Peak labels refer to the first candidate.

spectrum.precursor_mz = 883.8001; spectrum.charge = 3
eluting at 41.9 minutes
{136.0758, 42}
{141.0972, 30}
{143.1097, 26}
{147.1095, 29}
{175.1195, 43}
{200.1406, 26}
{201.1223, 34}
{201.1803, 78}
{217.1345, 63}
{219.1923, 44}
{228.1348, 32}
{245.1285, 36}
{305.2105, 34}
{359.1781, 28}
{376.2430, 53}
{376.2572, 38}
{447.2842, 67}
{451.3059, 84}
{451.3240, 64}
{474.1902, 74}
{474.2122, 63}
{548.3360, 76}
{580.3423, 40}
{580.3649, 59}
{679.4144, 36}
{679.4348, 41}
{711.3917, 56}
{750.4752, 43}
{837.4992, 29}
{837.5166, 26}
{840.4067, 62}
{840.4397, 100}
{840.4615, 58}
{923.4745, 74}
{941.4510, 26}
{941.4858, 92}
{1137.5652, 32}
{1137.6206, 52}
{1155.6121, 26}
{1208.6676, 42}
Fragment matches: 451.32 -> y1+, 580.36 -> y2+, 679.43 -> y3+, 750.48 -> y4+, 837.50 -> y5+, 376.24 -> b1+, 447.28 -> b2+, 548.34 -> b3+, 711.39 -> b4+, 840.44 -> b5+, 941.49 -> b6+, 1155.61 -> b8+, 923.47 -> b6-H2O+, 1137.62 -> b8-H2O+, 1208.67 -> b9-H2O+, 201.12 -> internal-LS, 217.13 -> internal-PF-CO, 245.13 -> internal-PF, 136.08 -> imm Y, 305.21 -> tag ion
Leading candidate: [iTRAQ8plex]-AATYETLTAPFNDLSAVEK[iTRAQ8plex]
P(correct): 99%
Modifications: an iTRAQ 8-plex tag on the N-terminus and an iTRAQ 8-plex tag on K19
Calculated monoisotopic mass: 2648.4159 Da
Intensity explained: 55%
Bond coverage: 12 of 18
Protein match: glutamate-1-semialdehyde 2,1-aminomutase (Ahy_A03g016588, A0A445E3R9)
Organism: Arachis hypogaea

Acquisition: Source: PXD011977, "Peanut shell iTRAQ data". The sample was sourced from Arachis hypogaea. The sample: run type: fraction series; material: shell; extract: high-pH reversed-phase peptide fraction; itraq channels: mixed treatment conditions. Proteins were subjected to digestion with trypsin. The instrument used was TripleTOF 5600.